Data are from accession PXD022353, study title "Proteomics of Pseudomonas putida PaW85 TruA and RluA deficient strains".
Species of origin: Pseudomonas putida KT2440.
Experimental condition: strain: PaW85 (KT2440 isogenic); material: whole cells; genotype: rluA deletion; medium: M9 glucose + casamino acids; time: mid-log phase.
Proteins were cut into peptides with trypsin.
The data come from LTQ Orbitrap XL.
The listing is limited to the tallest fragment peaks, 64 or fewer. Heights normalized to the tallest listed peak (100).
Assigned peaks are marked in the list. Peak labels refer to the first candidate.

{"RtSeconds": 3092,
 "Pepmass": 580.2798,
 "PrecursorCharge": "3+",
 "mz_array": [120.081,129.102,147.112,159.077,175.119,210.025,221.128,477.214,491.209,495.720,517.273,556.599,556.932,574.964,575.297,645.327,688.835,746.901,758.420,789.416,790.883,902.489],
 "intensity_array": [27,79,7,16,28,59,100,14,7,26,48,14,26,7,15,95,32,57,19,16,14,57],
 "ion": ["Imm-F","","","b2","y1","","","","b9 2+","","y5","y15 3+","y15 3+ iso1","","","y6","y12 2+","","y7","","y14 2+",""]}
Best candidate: ASGFSHEQHLQAAAER
Estimated confidence: 90%
Elemental formula: C73H111N25O25; Monoisotopic mass: 1737.8183 Da; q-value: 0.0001; Protein match: KANL3/Tex30 alpha/beta hydrolase-like domain-containing protein (PP_4249, Q88F50); Order not fixed by the main ion series: G3-F4, S5-H9, A12-E15